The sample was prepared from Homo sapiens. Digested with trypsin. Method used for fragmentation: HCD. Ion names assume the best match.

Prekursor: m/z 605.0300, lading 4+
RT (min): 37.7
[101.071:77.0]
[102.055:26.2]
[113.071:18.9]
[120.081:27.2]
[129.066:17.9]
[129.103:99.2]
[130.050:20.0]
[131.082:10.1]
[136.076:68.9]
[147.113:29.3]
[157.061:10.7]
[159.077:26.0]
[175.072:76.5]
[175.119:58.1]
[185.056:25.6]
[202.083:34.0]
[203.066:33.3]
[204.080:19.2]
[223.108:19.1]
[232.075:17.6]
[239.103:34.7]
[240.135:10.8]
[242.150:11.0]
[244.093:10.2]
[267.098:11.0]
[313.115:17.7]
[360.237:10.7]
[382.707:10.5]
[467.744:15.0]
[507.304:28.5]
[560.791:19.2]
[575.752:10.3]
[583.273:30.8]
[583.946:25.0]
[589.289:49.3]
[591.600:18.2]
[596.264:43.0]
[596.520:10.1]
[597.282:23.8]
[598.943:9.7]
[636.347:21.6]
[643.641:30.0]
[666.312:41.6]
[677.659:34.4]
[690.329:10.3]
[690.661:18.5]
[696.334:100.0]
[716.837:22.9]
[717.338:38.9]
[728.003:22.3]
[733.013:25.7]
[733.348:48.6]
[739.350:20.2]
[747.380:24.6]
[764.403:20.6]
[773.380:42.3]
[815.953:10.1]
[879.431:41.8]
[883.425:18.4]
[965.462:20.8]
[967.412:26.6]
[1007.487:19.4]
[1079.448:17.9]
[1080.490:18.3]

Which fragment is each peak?
101.071 is imm(Q) | 102.055 is imm(E) | 120.081 is imm(F) | 131.082 is internal GT-CO | 136.076 is imm(Y) | 159.077 is internal GT | 175.072 is a2 | 175.119 is y1 | 185.056 is b2-H2O | 203.066 is b2 | 242.150 is internal LQ | 244.093 is internal QD | 313.115 is b3-H2O | 360.237 is y3 | 382.707 is y6++ | 507.304 is y4 | 560.791 is y9++ | 589.289 is y15+++ | 636.347 is y5 | 643.641 is y16+++ | 696.334 is y18+++ | 747.380 is y6-NH3 | 764.403 is y6 | 879.431 is y7 | 883.425 is y15++ | 1007.487 is y8 | 1079.448 is b10-H2O

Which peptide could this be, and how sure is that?
DSQGTYSSRDAELQDQEFGKR 0.99

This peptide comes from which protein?
182 kDa tankyrase-1-binding protein (TNKS1BP1, Q9C0C2), residues 850 to 870.

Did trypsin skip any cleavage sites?
Yes, 2: after R9 and K20.

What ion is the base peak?
You are looking at y18+++ at m/z 696.334, which corresponds to the last 18 residues (GTYSSRDAELQDQEFGKR), charge 3+.